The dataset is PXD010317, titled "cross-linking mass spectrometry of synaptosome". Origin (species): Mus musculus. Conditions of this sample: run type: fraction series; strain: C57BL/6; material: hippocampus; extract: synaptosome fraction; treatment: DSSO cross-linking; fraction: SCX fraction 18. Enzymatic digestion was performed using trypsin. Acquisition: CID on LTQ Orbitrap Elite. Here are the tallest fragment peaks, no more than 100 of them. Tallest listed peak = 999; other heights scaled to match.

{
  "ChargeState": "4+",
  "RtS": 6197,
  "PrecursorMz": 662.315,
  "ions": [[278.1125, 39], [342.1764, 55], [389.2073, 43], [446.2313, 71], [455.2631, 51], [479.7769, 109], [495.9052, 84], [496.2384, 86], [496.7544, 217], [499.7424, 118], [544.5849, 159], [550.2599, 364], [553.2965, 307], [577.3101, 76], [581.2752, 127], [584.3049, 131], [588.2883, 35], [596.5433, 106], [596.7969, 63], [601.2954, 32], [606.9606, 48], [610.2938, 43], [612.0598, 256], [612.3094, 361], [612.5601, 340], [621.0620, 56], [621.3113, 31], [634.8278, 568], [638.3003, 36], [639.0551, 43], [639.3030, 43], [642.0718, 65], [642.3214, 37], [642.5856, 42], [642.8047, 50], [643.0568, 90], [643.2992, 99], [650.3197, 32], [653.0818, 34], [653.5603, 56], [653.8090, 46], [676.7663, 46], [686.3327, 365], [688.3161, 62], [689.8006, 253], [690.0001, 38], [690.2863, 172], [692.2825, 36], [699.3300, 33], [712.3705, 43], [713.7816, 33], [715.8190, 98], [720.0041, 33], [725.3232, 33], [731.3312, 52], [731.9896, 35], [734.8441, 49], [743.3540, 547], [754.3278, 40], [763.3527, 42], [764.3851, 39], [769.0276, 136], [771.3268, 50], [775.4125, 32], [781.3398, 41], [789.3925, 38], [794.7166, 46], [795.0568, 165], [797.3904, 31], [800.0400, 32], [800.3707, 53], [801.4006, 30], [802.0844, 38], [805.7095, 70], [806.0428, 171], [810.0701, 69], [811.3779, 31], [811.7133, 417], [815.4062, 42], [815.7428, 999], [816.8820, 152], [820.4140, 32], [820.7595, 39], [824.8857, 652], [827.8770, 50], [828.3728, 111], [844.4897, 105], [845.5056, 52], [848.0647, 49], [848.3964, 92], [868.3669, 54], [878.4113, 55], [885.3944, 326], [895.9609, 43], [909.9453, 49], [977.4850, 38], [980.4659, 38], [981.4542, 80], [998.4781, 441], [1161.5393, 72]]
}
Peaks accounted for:
389.2073 y6^2
446.2313 y7^2
496.7544 y8^2
553.2965 y9^2
634.8278 y10^2
686.3327 y11^2
743.3540 y12^2
495.9052 y12^3
824.8857 y13^2
550.2599 y13^3
909.9453 y15^2
606.9606 y15^3
688.3161 y17^3
731.3312 y18^3
769.0276 y19^3
811.7133 y20^3
342.1764 b3
455.2631 b4
584.3049 b5
699.3300 b6
828.3728 b7
885.3944 b8
998.4781 b9
1161.5393 b10
734.8441 y12-NH3^2
868.3669 b8-NH3
980.4659 b9-H2O
981.4542 b9-NH3
278.1125 int YN
496.2384 y12^3 isotope
ID: NVQLEDEGIYNCYITNPPDRHR (prob. 99%)
Elemental formula: C113H172N34O38S | Bond coverage: 15 of 21 | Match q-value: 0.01 | Protein: Sodium channel regulatory subunit beta-2 (Scn2b, Q56A07) | Protein positions: 116-137 | Organism: Mus musculus | Order not fixed by the main ion series: N1-V2, P17-R22